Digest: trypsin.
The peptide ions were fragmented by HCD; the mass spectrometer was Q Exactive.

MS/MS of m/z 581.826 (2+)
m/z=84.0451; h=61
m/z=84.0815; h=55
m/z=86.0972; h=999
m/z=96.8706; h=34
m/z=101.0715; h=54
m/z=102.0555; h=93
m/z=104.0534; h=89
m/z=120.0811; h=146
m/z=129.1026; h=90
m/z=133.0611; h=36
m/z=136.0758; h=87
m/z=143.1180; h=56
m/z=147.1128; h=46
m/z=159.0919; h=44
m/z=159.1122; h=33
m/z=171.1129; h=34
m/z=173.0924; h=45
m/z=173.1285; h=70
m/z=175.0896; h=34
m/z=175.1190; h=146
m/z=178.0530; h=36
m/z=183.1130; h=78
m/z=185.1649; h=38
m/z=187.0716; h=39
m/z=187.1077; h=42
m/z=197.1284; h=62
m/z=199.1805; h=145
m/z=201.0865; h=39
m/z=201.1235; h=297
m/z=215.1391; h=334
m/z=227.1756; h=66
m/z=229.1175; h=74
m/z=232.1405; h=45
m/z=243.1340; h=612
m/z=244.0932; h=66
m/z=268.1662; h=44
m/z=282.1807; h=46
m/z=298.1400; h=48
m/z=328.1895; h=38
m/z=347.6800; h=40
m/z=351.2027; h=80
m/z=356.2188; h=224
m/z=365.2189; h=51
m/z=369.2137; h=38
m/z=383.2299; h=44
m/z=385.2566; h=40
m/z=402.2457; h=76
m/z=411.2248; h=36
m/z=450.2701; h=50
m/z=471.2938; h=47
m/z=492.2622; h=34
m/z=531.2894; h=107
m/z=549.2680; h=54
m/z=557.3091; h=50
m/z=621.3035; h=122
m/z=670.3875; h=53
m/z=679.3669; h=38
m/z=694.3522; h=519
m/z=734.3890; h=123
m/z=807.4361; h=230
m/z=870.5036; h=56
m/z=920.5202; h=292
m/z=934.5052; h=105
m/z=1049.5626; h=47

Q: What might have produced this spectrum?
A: LELIYEINR
Conf.: 99%

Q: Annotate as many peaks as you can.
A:
mz,ion
84.0451,imm(E-H2O)
86.0972,imm(L/I)
102.0555,imm(E)
136.0758,imm(Y)
175.1190,y(1)
199.1805,int(LI-CO)
215.1391,a(2)
227.1756,int(LI)
243.1340,b(2)
347.6800,y(5)²⁺
356.2188,b(3)
402.2457,y(3)
531.2894,y(4)
694.3522,y(5)
807.4361,y(6)
920.5202,y(7)
1049.5626,y(8)

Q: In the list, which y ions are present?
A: y1, y3, y4, y5, y6, y7 and y8.

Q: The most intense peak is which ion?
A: Assignment for m/z 86.0972: imm(L/I), i.e. the immonium ion of leucine or isoleucine.

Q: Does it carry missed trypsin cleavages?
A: It has none.

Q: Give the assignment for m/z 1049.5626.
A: m/z 1049.5626, ion y(8), the last 8 residues (ELIYEINR), charge 1+.